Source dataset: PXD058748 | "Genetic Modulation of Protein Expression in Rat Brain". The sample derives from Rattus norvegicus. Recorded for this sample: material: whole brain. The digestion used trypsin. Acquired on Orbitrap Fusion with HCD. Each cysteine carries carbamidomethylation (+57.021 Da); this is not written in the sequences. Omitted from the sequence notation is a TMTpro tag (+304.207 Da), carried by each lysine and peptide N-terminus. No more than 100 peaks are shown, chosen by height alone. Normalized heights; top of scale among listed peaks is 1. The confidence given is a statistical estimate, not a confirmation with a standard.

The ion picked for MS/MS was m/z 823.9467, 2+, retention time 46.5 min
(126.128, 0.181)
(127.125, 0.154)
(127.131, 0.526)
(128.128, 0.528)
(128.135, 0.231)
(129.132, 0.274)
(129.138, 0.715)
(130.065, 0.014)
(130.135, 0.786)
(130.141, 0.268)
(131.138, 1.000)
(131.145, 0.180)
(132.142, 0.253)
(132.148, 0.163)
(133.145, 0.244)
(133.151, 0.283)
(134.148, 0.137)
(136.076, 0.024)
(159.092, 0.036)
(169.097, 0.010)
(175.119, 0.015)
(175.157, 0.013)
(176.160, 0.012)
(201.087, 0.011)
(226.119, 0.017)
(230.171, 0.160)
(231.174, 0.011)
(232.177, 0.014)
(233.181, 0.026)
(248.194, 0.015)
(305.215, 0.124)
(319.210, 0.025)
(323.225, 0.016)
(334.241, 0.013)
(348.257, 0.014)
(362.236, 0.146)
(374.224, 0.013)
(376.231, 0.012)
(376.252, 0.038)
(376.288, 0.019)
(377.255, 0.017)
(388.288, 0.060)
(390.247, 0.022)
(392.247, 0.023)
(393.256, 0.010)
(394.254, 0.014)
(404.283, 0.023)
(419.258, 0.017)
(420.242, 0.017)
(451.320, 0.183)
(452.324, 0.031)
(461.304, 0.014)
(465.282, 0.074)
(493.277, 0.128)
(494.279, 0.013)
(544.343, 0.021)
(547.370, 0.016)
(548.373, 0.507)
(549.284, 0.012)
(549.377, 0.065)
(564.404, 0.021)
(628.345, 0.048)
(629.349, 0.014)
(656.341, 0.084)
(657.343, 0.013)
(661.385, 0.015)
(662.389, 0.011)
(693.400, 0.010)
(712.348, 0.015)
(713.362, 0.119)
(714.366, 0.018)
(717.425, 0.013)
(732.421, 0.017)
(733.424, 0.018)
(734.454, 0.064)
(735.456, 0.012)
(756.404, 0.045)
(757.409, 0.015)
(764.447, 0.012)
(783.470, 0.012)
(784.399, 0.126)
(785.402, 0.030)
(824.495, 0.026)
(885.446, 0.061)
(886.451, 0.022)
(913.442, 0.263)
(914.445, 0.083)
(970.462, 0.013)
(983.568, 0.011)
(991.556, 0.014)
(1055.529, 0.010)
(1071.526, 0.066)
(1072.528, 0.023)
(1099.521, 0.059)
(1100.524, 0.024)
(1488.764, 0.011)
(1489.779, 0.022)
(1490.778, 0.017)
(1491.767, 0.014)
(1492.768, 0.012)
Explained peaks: 451.320 is y(1) | 548.373 is y(2) | 734.454 is y(3) | 991.556 is y(6) | 362.236 is b(1) | 493.277 is b(2) | 656.341 is b(3) | 713.362 is b(4) | 784.399 is b(5) | 913.442 is b(6) | 1099.521 is b(7) | 717.425 is y(3)-NH3 | 334.241 is a(1) | 465.282 is a(2) | 628.345 is a(3) | 756.404 is a(5) | 885.446 is a(6) | 1071.526 is a(7) | 201.087 is int. AE | 136.076 is imm. Y | 159.092 is imm. W | 305.215 is whole tag | 126.128 is reporter ion | 127.125 is reporter ion | 127.131 is reporter ion | 128.128 is reporter ion | 128.135 is reporter ion | 129.132 is reporter ion | 129.138 is reporter ion | 130.135 is reporter ion | 130.141 is reporter ion | 131.138 is reporter ion | 131.145 is reporter ion | 132.142 is reporter ion | 132.148 is reporter ion | 133.145 is reporter ion | 133.151 is reporter ion | 134.148 is reporter ion | 452.324 is y(1) iso1 | 494.279 is b(2) iso1 | 549.377 is y(2) iso1 | 629.349 is a(3) iso1 | 657.343 is b(3) iso1 | 714.366 is b(4) iso1 | 735.456 is y(3) iso1 | 757.409 is a(5) iso1 | 785.402 is b(5) iso1 | 886.451 is a(6) iso1 | 914.445 is b(6) iso1 | 1072.528 is a(7) iso1 | 1100.524 is b(7) iso1
Peptide: GMYGAEWPK
Probability: 99%
Elemental formula: C64[13C]14H117N13[15N]4O19S | Intensity explained: 90% | Source protein: Glycolipid transfer protein (GLTP, B0BNM9) | Order not shown by the fragments: none